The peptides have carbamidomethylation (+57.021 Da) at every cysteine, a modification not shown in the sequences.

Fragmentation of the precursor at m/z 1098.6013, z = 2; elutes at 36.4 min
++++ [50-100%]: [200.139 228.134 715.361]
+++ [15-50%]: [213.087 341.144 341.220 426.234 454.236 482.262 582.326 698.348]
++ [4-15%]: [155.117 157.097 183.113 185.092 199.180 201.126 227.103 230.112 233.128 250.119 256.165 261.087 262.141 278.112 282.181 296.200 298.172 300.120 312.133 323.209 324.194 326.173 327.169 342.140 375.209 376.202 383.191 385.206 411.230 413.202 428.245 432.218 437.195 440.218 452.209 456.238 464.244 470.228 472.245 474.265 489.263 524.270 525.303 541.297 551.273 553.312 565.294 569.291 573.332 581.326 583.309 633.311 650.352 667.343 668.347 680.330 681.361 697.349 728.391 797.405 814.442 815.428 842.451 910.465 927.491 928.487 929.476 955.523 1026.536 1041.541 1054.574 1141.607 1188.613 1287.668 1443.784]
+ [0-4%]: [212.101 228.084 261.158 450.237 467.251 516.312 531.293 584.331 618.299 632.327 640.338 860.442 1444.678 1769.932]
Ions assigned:
- internal GV, 157.097
- internal SP, 185.092
- a2+, 200.139
- internal PD, 213.087
- internal PE, 227.103
- b2+, 228.134
- internal GVV, 256.165
- internal FL, 261.158
- y2+, 262.141
- internal SPD, 300.120
- b3-H2O+, 323.209
- b3-NH3+, 324.194
- internal PDL, 326.173
- internal PEN, 341.144
- b3+, 341.220
- internal PDLG, 383.191
- internal DLGV, 385.206
- b4-NH3+, 411.230
- internal ISPD, 413.202
- b4+, 428.245
- y4-NH3+, 472.245
- internal PDLGV, 482.262
- y4+, 489.263
- b5+, 525.303
- internal PDLGVV, 581.326
- internal PENLK, 582.326
- y5+, 618.299
- b6+, 640.338
- y6-H2O+, 697.349
- y6-NH3+, 698.348
- y6+, 715.361
- y7-NH3+, 797.405
- y7+, 814.442
- y8-H2O+, 910.465
- y8+, 928.487
- y9+, 1041.541
- y10+, 1188.613
- y13+, 1443.784
Likeliest peptide: NLISPDLGVVFLNVPENLKD
Conf.: 0.99
Also possible: -
Modifications: none | Formula: C100H162N24O31 | Calculated monoisotopic mass: 2195.1838 Da | Mass error: +1.9 ppm | Share of listed intensity explained: 58% | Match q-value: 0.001 | Source protein: Microtubule-associated protein 1B (Map1b, P14873) | Residues: 348-367 | Taxon: Mus musculus | Neutral mass: 2195.188 Da | Specificity: one end was not made by the enzyme | Order not shown by the fragments: N1-L2, G8-V10, N17-L18, K19-D20

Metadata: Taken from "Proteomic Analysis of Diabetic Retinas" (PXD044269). Material from Mus musculus was analysed. Conditions of this sample: strain: C57BL/6J; material: retina; extract: global proteome (no glycan enrichment). The proteins were cleaved with trypsin. Instrument: LTQ Orbitrap Velos; fragmentation: HCD.